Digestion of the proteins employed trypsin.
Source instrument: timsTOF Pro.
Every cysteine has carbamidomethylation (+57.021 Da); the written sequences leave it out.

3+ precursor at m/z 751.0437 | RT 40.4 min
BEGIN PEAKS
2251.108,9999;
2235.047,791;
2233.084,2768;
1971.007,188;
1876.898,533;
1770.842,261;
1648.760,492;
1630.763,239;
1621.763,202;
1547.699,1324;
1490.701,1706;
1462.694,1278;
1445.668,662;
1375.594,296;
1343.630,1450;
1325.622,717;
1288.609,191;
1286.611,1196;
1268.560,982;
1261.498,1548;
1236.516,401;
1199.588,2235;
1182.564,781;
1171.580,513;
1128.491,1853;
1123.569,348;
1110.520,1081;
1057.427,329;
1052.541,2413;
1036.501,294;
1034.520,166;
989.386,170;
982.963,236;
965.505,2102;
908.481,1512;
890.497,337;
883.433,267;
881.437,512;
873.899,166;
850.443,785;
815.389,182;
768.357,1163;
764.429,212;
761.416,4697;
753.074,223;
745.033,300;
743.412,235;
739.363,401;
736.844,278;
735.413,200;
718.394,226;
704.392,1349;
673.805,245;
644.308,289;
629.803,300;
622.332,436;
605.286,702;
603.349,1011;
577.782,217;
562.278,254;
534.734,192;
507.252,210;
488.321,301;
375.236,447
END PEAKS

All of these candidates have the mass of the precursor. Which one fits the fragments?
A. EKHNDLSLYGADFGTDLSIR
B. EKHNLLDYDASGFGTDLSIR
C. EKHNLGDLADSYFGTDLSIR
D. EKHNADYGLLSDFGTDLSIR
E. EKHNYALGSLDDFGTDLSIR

Candidate B. The number of matched b and y ions is 11 for A, 21 for B, 13 for C, 11 for D and 11 for E.

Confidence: high
Labelled peaks: prec+ (2251.108); y7+ (761.416); y10+ (1052.541); b10+ (1199.588); y9+ (965.505); b13+ (1490.701); y8+ (908.481); b12+ (1343.630); y6+ (704.392); b14+ (1547.699); a13+ (1462.694); b11+ (1286.611); b9-H2O+ (1110.520); y5+ (603.349); b7+ (850.443); b10-NH3+ (1182.564); b12-H2O+ (1325.622); b17+ (1876.898); a10+ (1171.580); b15+ (1648.760); y3+ (375.236); b5+ (622.332); y11+ (1123.569); y4+ (488.321); prec-H2O+++ (745.033); b13-H2O++ (736.844); b15-H2O+ (1630.763); y7-H2O+ (743.412); b6-NH3+ (718.394); b8++ (507.252); b6+ (735.413); y15++ (815.389); b16-NH3++ (873.899); y10-H2O+ (1034.520)